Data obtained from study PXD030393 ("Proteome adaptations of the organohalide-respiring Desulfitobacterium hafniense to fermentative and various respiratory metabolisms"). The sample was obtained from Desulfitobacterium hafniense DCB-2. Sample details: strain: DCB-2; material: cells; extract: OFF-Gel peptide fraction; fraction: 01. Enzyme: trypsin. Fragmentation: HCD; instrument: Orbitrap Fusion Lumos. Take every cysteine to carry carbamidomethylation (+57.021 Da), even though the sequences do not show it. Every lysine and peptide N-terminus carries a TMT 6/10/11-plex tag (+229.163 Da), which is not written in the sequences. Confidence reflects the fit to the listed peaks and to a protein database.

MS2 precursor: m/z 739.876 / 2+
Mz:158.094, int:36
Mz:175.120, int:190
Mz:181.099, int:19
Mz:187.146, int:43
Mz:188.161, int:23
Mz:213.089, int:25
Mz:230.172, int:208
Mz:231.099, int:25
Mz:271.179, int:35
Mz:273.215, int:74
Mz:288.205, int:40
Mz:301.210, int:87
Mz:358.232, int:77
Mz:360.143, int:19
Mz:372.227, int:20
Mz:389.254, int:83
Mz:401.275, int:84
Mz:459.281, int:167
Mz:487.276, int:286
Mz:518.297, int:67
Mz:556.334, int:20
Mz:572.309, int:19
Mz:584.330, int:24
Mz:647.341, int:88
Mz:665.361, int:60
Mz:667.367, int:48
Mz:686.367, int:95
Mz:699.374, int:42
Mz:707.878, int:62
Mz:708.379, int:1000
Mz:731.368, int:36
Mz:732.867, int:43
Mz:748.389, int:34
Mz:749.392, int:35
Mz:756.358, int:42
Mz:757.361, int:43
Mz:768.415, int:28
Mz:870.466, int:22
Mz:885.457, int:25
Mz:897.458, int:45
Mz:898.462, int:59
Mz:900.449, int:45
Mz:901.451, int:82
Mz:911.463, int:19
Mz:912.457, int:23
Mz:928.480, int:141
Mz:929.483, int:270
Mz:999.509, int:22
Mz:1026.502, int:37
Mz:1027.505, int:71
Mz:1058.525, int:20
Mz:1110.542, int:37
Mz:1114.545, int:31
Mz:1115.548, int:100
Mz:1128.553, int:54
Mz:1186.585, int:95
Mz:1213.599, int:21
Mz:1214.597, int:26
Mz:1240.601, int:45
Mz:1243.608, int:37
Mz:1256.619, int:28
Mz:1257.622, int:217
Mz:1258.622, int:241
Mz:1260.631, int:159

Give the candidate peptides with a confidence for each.
AGEPM[+15.9949]TEETIR
P(correct): 99%

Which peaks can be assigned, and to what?
175.120	y1 +R
288.205	y2 +I
389.254	y3 +T
518.297	y4 +E
647.341	y5 +E
748.389	y6 +T
301.210	b1 +A
358.232	b2 +G
487.276	b3 +E
584.330	b4 +P
731.368	b5 +M[+15.9949]
158.094	y1-NH3
271.179	y2-NH3
372.227	y3-NH3
928.480	y8-CH4SO
1114.545	y10-CH4SO
667.367	b5-CH4SO
768.415	b6-CH4SO
897.458	b7-CH4SO
1026.502	b8-CH4SO
273.215	a1
459.281	a3
556.334	a4
707.878	parent-CH4SO++
360.143	internal TEE
230.172	tag ion

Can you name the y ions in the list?
y1, y2, y3, y4, y5 and y6.